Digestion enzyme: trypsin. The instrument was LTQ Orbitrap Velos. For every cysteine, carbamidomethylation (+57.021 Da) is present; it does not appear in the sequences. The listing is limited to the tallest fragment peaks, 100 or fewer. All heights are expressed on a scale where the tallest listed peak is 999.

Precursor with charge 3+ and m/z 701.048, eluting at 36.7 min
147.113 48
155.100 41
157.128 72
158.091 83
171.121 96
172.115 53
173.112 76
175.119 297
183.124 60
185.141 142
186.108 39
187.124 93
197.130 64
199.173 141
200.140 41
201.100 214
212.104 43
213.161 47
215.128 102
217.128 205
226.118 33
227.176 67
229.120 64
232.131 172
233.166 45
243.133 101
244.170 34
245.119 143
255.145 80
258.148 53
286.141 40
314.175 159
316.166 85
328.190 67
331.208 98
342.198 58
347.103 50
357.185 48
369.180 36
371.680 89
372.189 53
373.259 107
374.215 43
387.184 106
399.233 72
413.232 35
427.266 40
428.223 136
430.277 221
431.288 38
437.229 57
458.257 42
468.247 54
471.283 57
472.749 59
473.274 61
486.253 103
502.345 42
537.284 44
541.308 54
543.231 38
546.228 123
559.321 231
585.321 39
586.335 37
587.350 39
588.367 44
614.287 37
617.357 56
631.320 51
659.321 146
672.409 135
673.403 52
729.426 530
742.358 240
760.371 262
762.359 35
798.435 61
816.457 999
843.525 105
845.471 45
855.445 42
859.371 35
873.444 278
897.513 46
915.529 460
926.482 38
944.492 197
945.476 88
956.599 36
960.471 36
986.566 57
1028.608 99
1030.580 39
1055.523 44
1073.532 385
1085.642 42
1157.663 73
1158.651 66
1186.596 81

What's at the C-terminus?
Arginine, R.

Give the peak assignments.
158.09 -> y1-NH3 | 175.12 -> y1 | 200.14 -> b2 | 213.16 -> int LV | 229.12 -> int DI | 243.13 -> int EL | 328.19 -> y6-NH3 2+ | 331.21 -> y3 | 347.10 -> int CAD | 371.68 -> b7-H2O 2+ | 428.22 -> b8-H2O 2+ | 430.28 -> y4 | 437.23 -> b8 2+ | 472.75 -> b9 2+ | 541.31 -> y5-H2O | 546.23 -> b5 | 559.32 -> y5 | 631.32 -> a6 | 659.32 -> b6 | 672.41 -> y6 | 729.43 -> y7 | 742.36 -> b7-H2O | 760.37 -> b7 | 798.44 -> y8-H2O | 816.46 -> y8 | 855.45 -> b8-H2O | 873.44 -> b8 | 897.51 -> y9-H2O | 915.53 -> y9 | 926.48 -> b9-H2O | 944.49 -> b9 | 1028.61 -> y10 | 1055.52 -> b10-H2O | 1073.53 -> b10 | 1157.66 -> y11 | 1186.60 -> b11

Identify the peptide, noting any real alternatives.
KACADITLAELVSGLEVVGR
Probability correct: 99%